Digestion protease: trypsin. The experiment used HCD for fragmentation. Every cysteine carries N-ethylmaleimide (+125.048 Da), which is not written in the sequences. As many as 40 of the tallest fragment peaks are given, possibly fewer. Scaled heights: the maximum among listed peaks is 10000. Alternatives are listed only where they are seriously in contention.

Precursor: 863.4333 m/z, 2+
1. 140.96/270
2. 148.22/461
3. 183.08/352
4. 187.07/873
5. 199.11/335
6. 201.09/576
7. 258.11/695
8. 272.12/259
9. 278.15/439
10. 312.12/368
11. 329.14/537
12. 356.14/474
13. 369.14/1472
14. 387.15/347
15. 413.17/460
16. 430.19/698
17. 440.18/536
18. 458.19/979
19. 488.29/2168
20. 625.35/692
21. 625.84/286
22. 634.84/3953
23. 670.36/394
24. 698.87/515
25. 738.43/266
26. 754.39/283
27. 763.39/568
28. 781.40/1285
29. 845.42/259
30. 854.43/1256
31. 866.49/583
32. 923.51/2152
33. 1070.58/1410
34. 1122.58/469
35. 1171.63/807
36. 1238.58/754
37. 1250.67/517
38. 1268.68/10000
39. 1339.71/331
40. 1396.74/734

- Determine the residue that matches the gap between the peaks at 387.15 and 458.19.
  Measured gap 71.04 versus residue mass 71.04: a match to alanine (A).

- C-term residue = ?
  Lysine, symbol K.

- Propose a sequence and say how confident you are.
  - EAEGAPTFGGALHPLMK (prob. 0.99)

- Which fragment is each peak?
  183.08 b2-H2O+; 187.07 internal EG; 199.11 internal PT; 201.09 b2+; 258.11 internal AEG; 278.15 y2+; 312.12 b3-H2O+; 329.14 internal AEGA; 369.14 b4-H2O+; 387.15 b4+; 430.19 a5+; 440.18 b5-H2O+; 458.19 b5+; 488.29 y4+; 625.35 y5+; 625.84 y12-H2O++; 634.84 y12++; 670.36 y13++; 698.87 y14++; 738.43 y6+; 754.39 y15-H2O++; 763.39 y15++; 854.43 precursor-H2O++; 866.49 y8+; 923.51 y9+; 1070.58 y10+; 1171.63 y11+; 1238.58 b13+; 1250.67 y12-H2O+; 1268.68 y12+; 1339.71 y13+; 1396.74 y14+

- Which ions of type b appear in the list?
  b2, b4, b5 and b13.

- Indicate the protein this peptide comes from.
  phenylalanine--tRNA ligase (RHTO0S_01e08614g, A0A061AE55, Rhodotorula toruloides), residues 241 to 257 (not unique: other genes encoding it, 1).

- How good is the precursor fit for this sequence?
  The deviation from the calculated m/z of 863.4351 is -2.1 ppm.